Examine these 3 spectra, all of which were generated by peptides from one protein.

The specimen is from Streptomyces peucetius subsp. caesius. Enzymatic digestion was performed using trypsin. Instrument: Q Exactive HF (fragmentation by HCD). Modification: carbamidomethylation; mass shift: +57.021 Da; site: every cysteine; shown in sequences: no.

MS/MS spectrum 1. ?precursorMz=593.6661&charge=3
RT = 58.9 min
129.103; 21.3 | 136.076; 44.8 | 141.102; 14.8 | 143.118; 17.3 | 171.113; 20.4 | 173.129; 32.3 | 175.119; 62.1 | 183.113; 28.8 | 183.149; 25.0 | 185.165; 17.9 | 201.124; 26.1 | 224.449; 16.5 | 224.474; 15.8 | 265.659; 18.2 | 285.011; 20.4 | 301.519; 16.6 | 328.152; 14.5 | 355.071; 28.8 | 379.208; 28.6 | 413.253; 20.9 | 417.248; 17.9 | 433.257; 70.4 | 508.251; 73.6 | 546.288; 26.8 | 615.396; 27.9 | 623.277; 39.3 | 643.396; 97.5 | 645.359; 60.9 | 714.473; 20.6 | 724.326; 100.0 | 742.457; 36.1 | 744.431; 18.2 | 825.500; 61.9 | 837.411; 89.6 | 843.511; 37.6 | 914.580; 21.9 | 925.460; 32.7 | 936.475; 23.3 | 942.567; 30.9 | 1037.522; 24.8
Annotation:
m/z 136.076: imm Y
m/z 173.129: int. VT-CO
m/z 175.119: y1
m/z 183.113: int. VT-H2O
m/z 201.124: int. VT
m/z 265.659: b4++
m/z 379.208: y3
m/z 413.253: b7-H2O++
m/z 433.257: b3
m/z 508.251: y4
m/z 615.396: a5
m/z 623.277: y5
m/z 643.396: b5
m/z 724.326: y6
m/z 742.457: b6
m/z 825.500: b7-H2O
m/z 837.411: y7
m/z 843.511: b7
m/z 914.580: a8
m/z 936.475: y8
m/z 942.567: b8
m/z 1037.522: y9
Candidate peptides: {"RIYPIVTVITDEGFR": "99%"}
Probably co-isolated: VPVPTGSATDLVVELER (3+, m/z 594.66): y3 417.248, y4 546.288, y5 645.359, b10 925.460

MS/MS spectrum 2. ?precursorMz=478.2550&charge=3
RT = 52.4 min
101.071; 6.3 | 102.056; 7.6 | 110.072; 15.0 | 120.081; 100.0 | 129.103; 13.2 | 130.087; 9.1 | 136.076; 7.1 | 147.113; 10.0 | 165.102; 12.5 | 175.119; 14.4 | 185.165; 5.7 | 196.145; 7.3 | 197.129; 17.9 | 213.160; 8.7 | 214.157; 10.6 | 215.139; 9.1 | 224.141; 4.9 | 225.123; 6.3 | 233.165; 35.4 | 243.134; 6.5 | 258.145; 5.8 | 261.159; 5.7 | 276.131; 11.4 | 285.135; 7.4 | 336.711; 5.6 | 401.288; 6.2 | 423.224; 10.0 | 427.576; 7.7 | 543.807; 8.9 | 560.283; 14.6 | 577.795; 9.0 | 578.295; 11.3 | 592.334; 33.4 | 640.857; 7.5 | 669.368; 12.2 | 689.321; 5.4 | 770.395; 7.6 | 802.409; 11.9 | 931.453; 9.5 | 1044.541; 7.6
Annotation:
m/z 101.071: imm Q
m/z 102.056: imm E
m/z 110.072: imm H
m/z 120.081: imm F
m/z 129.103: y1-H2O
m/z 130.087: y1-NH3
m/z 147.113: y1
m/z 215.139: int. LE-CO
m/z 225.123: int. LE-H2O
m/z 233.165: a2
m/z 243.134: int. LE
m/z 258.145: y2-H2O
m/z 261.159: b2
m/z 285.135: int. HF
m/z 423.224: y3
m/z 560.283: y4
m/z 577.795: y9-H2O++
m/z 578.295: y9-H2O++ isotope
m/z 689.321: y5
m/z 802.409: y6
m/z 931.453: y7
m/z 1044.541: y8
Candidate peptides: {"LFQLELEHFEK": "99%"}

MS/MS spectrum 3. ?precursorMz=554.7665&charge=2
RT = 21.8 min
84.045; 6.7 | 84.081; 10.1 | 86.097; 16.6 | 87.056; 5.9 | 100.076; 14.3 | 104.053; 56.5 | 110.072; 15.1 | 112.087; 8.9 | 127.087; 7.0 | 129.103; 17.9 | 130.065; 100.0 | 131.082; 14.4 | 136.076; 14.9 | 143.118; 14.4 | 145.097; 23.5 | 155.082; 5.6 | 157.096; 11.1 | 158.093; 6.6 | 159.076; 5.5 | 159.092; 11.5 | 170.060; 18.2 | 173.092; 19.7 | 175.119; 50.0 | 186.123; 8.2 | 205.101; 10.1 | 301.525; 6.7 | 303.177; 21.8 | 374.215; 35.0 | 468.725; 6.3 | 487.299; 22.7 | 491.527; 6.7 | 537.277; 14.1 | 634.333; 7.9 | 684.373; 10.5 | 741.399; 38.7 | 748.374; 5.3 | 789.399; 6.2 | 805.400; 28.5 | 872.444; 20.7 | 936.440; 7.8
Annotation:
m/z 84.045: imm Q-NH3
m/z 86.097: imm L/I
m/z 87.056: imm N
m/z 104.053: imm M
m/z 112.087: imm R-NH3
m/z 145.097: a2
m/z 155.082: b2-H2O
m/z 158.093: y1-NH3
m/z 173.092: b2
m/z 175.119: y1
m/z 303.177: y2
m/z 374.215: y3
m/z 468.725: y8++
m/z 487.299: y4
m/z 634.333: y5
m/z 741.399: y7-CH4SO
m/z 748.374: y6
m/z 805.400: y7
m/z 872.444: y8-CH4SO
m/z 936.440: y8
Candidate peptides: {"ATMGNM(+15.99)IAQR": "99%"}

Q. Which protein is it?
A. Proteasome subunit beta (prcB, A0ABY6I5F2).

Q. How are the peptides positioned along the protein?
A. ATMGNMIAQR (73-82), LFQLELEHFEK (111-121), RIYPIVTVITDEGFR (237-251).

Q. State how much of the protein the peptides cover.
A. 36 of 281 residues covered (13%).